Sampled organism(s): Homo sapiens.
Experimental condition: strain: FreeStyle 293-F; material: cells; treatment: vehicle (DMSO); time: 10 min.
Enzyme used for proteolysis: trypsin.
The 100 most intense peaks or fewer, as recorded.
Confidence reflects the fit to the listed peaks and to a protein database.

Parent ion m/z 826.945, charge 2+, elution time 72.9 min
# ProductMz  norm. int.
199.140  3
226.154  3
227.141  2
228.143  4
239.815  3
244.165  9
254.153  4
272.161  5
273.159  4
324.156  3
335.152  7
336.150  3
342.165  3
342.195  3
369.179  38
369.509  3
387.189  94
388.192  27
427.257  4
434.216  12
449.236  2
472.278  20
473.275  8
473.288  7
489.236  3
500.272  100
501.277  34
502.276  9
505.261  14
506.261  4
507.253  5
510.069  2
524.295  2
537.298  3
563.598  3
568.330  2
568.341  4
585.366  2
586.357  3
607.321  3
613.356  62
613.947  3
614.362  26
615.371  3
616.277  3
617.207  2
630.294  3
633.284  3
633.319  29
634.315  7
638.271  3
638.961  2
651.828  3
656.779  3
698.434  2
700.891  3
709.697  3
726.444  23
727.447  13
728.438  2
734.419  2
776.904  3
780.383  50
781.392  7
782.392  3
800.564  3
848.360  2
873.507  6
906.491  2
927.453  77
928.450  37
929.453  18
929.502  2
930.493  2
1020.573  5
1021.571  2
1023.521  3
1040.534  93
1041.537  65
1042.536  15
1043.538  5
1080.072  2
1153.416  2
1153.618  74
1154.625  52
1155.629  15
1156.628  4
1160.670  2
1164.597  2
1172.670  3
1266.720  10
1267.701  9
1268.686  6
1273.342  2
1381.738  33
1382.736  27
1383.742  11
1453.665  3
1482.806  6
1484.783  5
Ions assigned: a(2) = 244.165, b(2)-H2O = 254.153, b(2) = 272.161, y(2) = 335.152, b(3)-H2O = 369.179, b(3) = 387.189, b(3) 13C = 388.192, y(3) = 434.216, a(4) = 472.278, b(4) = 500.272, b(4) 13C = 501.277, b(4) 13C2 = 502.276, y(4) = 505.261, y(4) 13C = 506.261, b(5) = 613.356, b(5) 13C = 614.362, b(5) 13C2 = 615.371, y(5)-NH3 = 616.277, y(5) = 633.319, b(6) = 726.444, b(6) 13C = 727.447, y(6) = 780.383, y(6) 13C = 781.392, y(6) 13C2 = 782.392, b(7) = 873.507, y(7) = 927.453, y(7) 13C = 928.450, y(7) 13C2 = 929.453, b(8) = 1020.573, b(8) 13C = 1021.571, y(8)-NH3 = 1023.521, y(8) = 1040.534, y(8) 13C = 1041.537, y(8) 13C2 = 1042.536, y(8) 13C3 = 1043.538, y(9) = 1153.618, y(9) 13C = 1154.625, y(9) 13C2 = 1155.629, y(9) 13C3 = 1156.628, y(10) = 1266.720, y(11) = 1381.738, y(11) 13C = 1382.736, y(11) 13C2 = 1383.742, y(12) = 1482.806
Rank 1: [+57.0215]-ITDIIIFFQAVC[+57.0215]R, probable, 90%
Elemental formula: C76H121N19O20S
Monoisotopic mass: 1651.8756 Da
Bonds covered: 11 of 12
Organism: Homo sapiens